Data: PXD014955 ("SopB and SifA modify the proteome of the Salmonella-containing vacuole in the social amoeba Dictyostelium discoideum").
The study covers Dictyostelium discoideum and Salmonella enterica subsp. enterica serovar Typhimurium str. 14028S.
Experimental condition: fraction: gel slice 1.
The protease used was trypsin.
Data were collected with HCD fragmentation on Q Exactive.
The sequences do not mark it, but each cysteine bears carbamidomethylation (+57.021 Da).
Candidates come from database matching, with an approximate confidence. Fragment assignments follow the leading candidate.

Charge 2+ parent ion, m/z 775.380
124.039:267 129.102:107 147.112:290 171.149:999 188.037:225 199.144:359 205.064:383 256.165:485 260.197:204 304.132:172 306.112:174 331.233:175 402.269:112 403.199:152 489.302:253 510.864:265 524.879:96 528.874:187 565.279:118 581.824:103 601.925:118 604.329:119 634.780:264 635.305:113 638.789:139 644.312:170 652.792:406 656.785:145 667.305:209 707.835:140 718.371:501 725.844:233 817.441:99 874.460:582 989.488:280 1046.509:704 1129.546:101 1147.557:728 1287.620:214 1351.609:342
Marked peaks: y1-H2O (129.102), y1 (147.112), a2 (171.149), b2 (199.144), internal-GM[+15.9949] (205.064), b3 (256.165), y2 (260.197), internal-VGM[+15.9949] (304.132), internal-GM[+15.9949]T (306.112), y3 (331.233), y4 (402.269), b4 (403.199), y5 (489.302), y12-H2O^2 (565.279), y6 (604.329), y13-H2O^2 (638.789), y14-H2O^2 (667.305), y7 (718.371), y15^2 (725.844), y8 (817.441), y9 (874.460), y10 (989.488), y11 (1046.509), y12-H2O (1129.546), y12 (1147.557), y14-CH4SO (1287.620), y14 (1351.609)
Sequence: VVGM[+15.9949]TGDGVNDSAALK (99%)
Chemical formula: C63H108N18O25S; Monoisotopic mass: 1548.7454 Da; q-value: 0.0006; Protein match: Calcium-transporting ATPase (DDB_G0284605, Q54PE8); Position in protein: 648-663; Taxon: Dictyostelium discoideum; Measured neutral mass: 1548.745 Da; Order taken from the database: none